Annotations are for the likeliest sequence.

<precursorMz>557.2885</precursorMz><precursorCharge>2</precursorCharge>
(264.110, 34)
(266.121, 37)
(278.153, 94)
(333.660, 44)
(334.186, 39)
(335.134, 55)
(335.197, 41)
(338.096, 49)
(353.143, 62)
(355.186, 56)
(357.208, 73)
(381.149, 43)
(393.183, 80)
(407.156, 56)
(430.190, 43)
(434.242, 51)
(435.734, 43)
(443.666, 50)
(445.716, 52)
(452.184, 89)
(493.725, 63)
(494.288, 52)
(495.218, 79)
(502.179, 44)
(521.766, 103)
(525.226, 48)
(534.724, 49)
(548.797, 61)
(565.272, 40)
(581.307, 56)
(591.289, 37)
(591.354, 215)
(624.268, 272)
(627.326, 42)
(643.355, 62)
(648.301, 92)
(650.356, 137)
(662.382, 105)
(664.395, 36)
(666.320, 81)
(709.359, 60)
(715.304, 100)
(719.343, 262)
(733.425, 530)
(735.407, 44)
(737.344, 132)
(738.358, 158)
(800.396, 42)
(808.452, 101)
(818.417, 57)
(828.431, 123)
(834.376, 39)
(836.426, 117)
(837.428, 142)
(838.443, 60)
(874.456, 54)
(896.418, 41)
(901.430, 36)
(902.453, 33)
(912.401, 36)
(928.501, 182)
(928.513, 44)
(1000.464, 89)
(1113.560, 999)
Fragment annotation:
278.153	y_2
591.354	y_5
662.382	y_6
733.425	y_7
521.766	y_10++
381.149	b_4
452.184	b_5
624.268	b_7
737.344	b_8
836.426	b_9
719.343	b_8-H2O
818.417	b_9-H2O
709.359	a_8
1113.560	prec
266.121	int. GHA
357.208	int. AATL
Assignment: ADGHAATLVMK (firm)
Modifications: none
Calculated monoisotopic mass: 1112.5648 Da
Precursor mass error: -2.1 ppm
Share of listed intensity explained: 51%
Bond coverage: 7 of 10
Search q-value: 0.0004
Organism: Mus musculus
Neutral mass: 1112.562 Da

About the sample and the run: Material from Mus musculus was analysed. Proteolytic enzyme: trypsin. Mass spectrometer: timsTOF Pro. Multiply charged fragments may be listed at their singly charged m/z, since the data were charge-deconvoluted.